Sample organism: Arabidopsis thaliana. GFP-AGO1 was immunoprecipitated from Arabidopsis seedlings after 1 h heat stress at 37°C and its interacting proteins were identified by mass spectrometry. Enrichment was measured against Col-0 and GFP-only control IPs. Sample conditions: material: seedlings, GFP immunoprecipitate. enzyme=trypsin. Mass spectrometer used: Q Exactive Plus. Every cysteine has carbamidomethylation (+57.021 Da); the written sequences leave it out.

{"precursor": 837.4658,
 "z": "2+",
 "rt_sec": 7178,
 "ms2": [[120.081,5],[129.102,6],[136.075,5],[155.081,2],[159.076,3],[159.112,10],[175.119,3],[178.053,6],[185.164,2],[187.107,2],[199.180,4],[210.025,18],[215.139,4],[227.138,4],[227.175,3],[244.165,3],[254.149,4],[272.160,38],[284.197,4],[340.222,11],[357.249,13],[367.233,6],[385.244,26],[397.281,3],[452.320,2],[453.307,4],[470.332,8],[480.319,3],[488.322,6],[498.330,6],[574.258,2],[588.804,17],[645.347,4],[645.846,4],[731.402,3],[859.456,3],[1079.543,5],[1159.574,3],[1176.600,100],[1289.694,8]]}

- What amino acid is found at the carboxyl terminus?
  R, that is, arginine.

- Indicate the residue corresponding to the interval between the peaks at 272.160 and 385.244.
  A residue mass of 113.084, that of leucine or isoleucine (L/I), matches the observed gap of 113.084.

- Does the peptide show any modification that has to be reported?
  No reportable modification.

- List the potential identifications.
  {"TGLLLPGYQQDLVTR": "99%"}

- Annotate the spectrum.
  Y immonium: 136.075
internal-PG: 155.081
b_2: 159.076
y_1: 175.119
internal-LL-28: 199.180
internal-LL: 227.175
a_3: 244.165
b_3-18: 254.149
b_3: 272.160
internal-GLL: 284.197
a_4: 357.249
b_4-18: 367.233
b_4: 385.244
internal-GLLL: 397.281
a_5: 470.332
b_5-18: 480.319
y_4: 488.322
b_5: 498.330
internal-PGYQQ: 574.258
y_10^2+: 588.804
y_11^2+: 645.347
y_11^2+ isotope: 645.846
y_6: 731.402
y_7: 859.456
y_9: 1079.543
y_10-17: 1159.574
y_10: 1176.600
y_11: 1289.694

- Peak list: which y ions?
  y1, y4, y6, y7, y9, y10 and y11.